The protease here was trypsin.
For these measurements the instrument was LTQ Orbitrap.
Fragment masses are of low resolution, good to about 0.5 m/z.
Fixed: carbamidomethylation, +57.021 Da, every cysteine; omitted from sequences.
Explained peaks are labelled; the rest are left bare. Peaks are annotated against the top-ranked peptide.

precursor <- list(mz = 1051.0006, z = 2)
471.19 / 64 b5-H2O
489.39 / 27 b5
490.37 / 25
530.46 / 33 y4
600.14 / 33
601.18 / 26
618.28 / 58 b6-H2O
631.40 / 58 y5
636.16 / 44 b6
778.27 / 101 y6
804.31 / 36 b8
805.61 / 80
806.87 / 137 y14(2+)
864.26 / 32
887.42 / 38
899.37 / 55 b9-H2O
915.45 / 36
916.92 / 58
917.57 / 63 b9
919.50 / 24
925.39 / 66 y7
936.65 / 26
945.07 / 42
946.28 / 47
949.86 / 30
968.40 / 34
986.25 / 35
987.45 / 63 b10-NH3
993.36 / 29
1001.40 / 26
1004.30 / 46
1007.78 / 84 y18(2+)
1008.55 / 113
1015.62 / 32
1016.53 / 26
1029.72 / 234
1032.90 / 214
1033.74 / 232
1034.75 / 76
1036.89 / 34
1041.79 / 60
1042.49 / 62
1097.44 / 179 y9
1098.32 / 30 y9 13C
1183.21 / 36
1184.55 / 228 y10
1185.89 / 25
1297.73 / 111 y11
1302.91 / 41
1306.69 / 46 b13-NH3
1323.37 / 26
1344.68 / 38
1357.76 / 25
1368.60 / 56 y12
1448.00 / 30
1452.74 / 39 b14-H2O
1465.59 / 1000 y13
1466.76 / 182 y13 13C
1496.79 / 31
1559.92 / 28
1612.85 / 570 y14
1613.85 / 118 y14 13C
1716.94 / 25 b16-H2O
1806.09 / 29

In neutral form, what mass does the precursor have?
M = (m/z − 1.00728) × 2 = 2099.987 Da.

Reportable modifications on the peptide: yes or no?
Affirmative: a heavy SILAC label on R19.

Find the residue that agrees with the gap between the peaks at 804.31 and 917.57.
The peaks are 113.26 apart, matching leucine or isoleucine (L/I) with residue mass 113.08.

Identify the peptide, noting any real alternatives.
SSQSVFPALSGDFFTYADR(+6.02), 99%

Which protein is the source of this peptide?
Alpha-mannosidase 2 (Man2a1, P27046), residues 480 to 498.

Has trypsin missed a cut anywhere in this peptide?
It has none.

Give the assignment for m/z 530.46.
The peak at m/z 530.46 is y4: the last 4 residues (YADR), charge 1+.